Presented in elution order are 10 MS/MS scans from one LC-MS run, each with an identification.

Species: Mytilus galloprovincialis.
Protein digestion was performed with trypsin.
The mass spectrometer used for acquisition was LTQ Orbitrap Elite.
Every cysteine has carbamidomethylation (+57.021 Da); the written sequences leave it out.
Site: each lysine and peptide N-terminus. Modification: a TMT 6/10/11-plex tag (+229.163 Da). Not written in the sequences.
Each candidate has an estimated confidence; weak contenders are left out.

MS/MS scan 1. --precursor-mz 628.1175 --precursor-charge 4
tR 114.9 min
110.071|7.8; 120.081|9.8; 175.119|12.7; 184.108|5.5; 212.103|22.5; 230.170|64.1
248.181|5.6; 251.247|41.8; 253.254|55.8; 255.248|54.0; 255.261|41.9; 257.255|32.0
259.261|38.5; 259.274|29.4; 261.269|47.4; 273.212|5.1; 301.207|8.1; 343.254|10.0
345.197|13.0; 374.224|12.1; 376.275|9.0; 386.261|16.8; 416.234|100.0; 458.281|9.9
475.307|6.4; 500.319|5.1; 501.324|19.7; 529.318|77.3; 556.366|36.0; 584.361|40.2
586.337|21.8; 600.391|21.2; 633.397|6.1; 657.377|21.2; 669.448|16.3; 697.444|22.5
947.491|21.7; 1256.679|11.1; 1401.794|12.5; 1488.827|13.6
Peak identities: 376.275 [y(1)], 947.491 [y(6)], 1401.794 [y(8)], 1488.827 [y(9)], 374.224 [b(2)], 584.361 [b(4)], 697.444 [b(5)], 556.366 [a(4)], 669.448 [a(5)], 230.170 [intact tag]
Top hit: SGPLIPNISPKPEEESK (90%)

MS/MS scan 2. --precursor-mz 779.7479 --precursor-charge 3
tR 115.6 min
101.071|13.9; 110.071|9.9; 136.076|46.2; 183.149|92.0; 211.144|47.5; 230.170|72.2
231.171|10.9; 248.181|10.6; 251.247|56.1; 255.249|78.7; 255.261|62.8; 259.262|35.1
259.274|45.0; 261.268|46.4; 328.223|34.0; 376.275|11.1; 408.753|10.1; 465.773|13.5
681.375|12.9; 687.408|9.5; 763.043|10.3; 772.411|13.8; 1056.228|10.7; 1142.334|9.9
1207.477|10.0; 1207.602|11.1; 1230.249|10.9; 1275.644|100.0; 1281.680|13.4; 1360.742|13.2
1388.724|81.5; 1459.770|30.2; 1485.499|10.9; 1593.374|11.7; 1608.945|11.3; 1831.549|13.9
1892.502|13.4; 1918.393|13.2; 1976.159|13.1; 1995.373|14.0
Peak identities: 231.171 [y(2)], 328.223 [y(3)], 408.753 [b(3)++], 465.773 [b(4)++], 1275.644 [b(7)], 1388.724 [b(8)], 1459.770 [b(9)], 772.411 [b(10)-NH3++], 1360.742 [a(8)], 101.071 [imm. Q], 136.076 [imm. Y], 230.170 [intact tag]
Top hit: NKDNQCGIATQASYPLV (90%)

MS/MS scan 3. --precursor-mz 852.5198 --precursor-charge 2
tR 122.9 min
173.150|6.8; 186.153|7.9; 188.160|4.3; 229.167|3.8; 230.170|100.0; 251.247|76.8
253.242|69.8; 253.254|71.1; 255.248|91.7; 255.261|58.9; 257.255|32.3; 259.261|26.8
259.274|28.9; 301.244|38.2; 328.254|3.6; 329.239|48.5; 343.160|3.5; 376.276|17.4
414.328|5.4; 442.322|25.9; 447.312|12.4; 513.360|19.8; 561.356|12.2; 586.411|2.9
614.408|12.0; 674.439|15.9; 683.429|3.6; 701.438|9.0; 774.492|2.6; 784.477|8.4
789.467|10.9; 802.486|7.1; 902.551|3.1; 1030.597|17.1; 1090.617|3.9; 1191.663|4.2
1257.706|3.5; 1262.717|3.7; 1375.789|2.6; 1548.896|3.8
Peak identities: 376.276 [y(1)], 447.312 [y(2)], 561.356 [y(3)], 674.439 [y(4)], 789.467 [y(5)], 902.551 [y(6)], 1262.717 [y(10)], 1375.789 [y(11)], 329.239 [b(1)], 442.322 [b(2)], 513.360 [b(3)], 614.408 [b(4)], 701.438 [b(5)], 802.486 [b(6)], 1030.597 [b(8)], 683.429 [b(5)-H2O], 784.477 [b(6)-H2O], 301.244 [a(1)], 414.328 [a(2)], 586.411 [a(4)], 774.492 [a(6)], 343.160 [int(DLN)], 230.170 [intact tag]
Top hit: VIATSTIDLNAK (99%)

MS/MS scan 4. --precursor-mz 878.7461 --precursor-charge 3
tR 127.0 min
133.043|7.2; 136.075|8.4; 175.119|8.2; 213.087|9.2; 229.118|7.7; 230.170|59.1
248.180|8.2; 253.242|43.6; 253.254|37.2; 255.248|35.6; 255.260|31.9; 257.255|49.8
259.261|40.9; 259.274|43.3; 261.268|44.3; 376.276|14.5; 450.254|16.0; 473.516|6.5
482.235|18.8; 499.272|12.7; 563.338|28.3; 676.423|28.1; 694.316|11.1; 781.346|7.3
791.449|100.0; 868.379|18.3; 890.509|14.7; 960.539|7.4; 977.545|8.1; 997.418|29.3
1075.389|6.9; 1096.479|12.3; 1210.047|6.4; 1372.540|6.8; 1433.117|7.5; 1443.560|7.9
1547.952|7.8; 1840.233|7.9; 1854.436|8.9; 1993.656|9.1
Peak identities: 175.119 [y(1)], 482.235 [y(4)], 694.316 [y(6)], 781.346 [y(7)], 868.379 [y(8)], 997.418 [y(9)], 1096.479 [y(10)], 450.254 [b(2)], 563.338 [b(3)], 676.423 [b(4)], 791.449 [b(5)], 890.509 [b(6)], 977.545 [b(7)], 133.043 [imm. C(cam)], 136.075 [imm. Y], 230.170 [intact tag]
Top hit: GYILDVSQSCGEVESSPDYSGR (99%)

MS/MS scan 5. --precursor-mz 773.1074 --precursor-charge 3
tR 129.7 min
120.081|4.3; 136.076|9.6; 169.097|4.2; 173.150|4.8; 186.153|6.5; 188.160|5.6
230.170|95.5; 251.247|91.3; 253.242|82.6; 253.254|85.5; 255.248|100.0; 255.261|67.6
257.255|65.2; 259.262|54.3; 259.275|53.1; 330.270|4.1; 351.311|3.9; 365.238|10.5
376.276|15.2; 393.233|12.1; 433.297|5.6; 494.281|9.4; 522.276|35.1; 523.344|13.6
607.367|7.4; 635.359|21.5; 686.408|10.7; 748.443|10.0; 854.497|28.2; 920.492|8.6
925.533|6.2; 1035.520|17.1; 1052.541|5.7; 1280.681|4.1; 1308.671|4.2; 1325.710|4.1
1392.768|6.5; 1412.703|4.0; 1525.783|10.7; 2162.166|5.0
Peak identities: 376.276 [y(1)], 523.344 [y(2)], 686.408 [y(3)], 854.497 [y(5)], 925.533 [y(6)], 393.233 [b(1)], 522.276 [b(2)], 635.359 [b(3)], 748.443 [b(4)], 920.492 [b(6)], 1035.520 [b(7)], 1392.768 [b(8)], 365.238 [a(1)], 494.281 [a(2)], 607.367 [a(3)], 120.081 [imm. F], 136.076 [imm. Y], 230.170 [intact tag]
Top hit: YEIIGDDKAPAYFK (99%)

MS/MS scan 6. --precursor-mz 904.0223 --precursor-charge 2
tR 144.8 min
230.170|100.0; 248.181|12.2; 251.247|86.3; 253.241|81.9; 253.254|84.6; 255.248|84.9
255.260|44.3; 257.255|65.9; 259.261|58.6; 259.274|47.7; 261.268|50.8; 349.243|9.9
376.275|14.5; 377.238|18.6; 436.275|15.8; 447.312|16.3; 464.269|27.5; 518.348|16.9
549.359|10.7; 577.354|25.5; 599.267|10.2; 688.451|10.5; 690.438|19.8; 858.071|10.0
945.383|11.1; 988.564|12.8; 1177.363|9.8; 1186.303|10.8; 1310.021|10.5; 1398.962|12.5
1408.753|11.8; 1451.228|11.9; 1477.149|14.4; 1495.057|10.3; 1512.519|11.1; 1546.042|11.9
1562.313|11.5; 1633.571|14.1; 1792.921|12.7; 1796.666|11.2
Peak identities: 376.275 [y(1)], 447.312 [y(2)], 518.348 [y(3)], 688.451 [y(5)], 988.564 [y(8)], 377.238 [b(1)], 464.269 [b(2)], 577.354 [b(3)], 690.438 [b(4)], 349.243 [a(1)], 436.275 [a(2)], 549.359 [a(3)], 230.170 [intact tag]
Top hit: FSIIEDANGIAAK (99%)

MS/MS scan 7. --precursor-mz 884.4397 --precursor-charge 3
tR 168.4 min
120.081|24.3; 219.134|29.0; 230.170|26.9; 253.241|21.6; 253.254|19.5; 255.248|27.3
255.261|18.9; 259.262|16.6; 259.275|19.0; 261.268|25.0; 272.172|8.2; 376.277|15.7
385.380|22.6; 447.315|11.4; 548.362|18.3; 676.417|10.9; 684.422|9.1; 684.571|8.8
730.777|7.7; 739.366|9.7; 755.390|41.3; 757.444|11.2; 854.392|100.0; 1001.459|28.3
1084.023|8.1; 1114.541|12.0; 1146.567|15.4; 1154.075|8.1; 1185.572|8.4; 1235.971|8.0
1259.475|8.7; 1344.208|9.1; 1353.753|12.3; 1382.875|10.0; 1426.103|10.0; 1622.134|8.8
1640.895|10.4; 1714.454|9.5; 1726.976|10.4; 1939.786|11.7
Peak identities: 376.277 [y(1)], 447.315 [y(2)], 548.362 [y(3)], 676.417 [y(4)], 739.366 [b(5)], 854.392 [b(6)], 1001.459 [b(7)], 1114.541 [b(8)], 1185.572 [b(9)], 120.081 [imm. F], 230.170 [intact tag]
Top hit: MSSFGDFIALSDTCDVQTAK (90%)

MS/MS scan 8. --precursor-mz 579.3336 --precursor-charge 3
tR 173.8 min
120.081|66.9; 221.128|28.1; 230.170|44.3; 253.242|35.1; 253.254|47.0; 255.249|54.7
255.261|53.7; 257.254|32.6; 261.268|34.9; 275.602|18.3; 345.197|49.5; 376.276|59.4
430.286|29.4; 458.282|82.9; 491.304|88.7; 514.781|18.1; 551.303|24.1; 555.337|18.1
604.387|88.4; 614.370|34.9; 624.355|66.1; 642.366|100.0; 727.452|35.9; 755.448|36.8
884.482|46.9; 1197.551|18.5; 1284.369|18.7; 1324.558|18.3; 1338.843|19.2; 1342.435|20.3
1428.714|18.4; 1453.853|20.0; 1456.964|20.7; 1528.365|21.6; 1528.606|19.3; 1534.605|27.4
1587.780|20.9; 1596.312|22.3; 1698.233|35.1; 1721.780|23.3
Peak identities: 376.276 [y(1)], 491.304 [y(2)], 604.387 [y(3)], 345.197 [b(1)], 458.282 [b(2)], 555.337 [b(3)], 642.366 [b(4)], 755.448 [b(5)], 624.355 [b(4)-H2O], 430.286 [a(2)], 614.370 [a(4)], 727.452 [a(5)], 120.081 [imm. F], 230.170 [intact tag]
Top hit: DLPSLETFLDK (99%)

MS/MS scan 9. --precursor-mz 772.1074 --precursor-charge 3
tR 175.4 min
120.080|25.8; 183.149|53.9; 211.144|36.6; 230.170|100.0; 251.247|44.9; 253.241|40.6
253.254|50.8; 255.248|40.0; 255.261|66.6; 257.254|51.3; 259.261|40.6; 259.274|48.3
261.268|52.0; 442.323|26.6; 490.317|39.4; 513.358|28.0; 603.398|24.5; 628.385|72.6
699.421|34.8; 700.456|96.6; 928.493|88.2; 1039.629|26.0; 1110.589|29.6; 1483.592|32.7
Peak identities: 490.317 [y(2)], 603.398 [y(3)], 700.456 [y(4)], 1039.629 [y(7)], 442.323 [b(2)], 513.358 [b(3)], 628.385 [b(4)], 699.421 [b(5)], 928.493 [b(7)], 1110.589 [b(9)-H2O], 183.149 [int(PL-CO)], 211.144 [int(PL)], 120.080 [imm. F], 230.170 [intact tag]
Top hit: VLADANDLSFPLEPLNK (99%)

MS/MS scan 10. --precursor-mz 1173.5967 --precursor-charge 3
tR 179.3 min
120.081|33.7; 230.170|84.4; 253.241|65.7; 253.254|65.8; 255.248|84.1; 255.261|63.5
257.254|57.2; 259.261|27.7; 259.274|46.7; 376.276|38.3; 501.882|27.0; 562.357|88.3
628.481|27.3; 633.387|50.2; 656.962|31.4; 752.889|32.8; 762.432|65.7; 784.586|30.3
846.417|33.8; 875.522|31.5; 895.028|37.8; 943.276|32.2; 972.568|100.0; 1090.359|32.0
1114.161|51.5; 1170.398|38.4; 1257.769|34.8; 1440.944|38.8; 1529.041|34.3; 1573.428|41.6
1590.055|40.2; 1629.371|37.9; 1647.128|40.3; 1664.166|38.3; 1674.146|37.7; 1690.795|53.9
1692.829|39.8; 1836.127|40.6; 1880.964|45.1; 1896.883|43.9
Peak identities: 376.276 [y(1)], 562.357 [y(2)], 633.387 [y(3)], 762.432 [y(4)], 875.522 [y(5)], 972.568 [y(6)], 752.889 [b(9)++], 120.081 [imm. F], 230.170 [intact tag]
Top hit: KDIECEGVDADAFQEFAYPIEAWK (90%)